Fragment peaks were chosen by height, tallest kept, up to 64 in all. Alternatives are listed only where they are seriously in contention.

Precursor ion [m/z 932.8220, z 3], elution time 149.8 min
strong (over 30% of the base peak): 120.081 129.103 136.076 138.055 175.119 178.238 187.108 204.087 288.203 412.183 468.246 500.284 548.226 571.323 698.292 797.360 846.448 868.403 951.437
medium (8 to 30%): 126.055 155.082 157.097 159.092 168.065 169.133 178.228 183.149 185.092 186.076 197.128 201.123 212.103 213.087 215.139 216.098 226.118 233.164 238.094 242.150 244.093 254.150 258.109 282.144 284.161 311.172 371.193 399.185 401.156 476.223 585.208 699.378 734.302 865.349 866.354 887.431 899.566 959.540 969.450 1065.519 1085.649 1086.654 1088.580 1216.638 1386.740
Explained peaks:
- y1 +R, 175.119
- y2 +L, 288.203
- y4 +PD, 500.284
- y5 +A, 571.323
- y6 +Q, 699.378
- y7 +F, 846.448
- y8 +L, 959.540
- y9 +E, 1088.580
- y10 +Q, 1216.638
- y12 +GL, 1386.740
- b4, 585.208
- b5 +L, 698.292
- b6 +V, 797.360
- b6(2+), 399.185
- b7 +A, 868.403
- b8 +T, 969.450
- b8-18, 951.437
- b8-18(2+), 476.223
- b9-17, 1065.519
- int LQE, 371.193
- int QAPD, 412.183
- imm(F), 120.081
Hits:
1. (+57.02)-HQM(+15.99)DLVATLSQLGLQELFQAPDLR | 65%
2. H(+57.02)QM(+15.99)DLVATLSQLGLQELFQAPDLR | 10%
3. anything else | 25%

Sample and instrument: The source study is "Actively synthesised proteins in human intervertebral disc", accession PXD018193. Organism(s): Homo sapiens. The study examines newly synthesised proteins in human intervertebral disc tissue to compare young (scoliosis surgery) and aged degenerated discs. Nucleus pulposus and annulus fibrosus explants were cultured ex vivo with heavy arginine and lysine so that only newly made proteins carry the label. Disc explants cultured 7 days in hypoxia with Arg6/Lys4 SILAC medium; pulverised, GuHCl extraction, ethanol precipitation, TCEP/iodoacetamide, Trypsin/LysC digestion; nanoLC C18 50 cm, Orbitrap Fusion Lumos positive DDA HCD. Recorded for this sample: material: nucleus pulposus; treatment: ex vivo explant culture with heavy arginine and lysine in hypoxia (1% oxygen); time: 7 days; medium: arginine- and lysine-free alpha-MEM with 10% dialysed FBS, Arg6 and Lys4. Protease: trypsin. These are HCD spectra acquired on Orbitrap Fusion Lumos.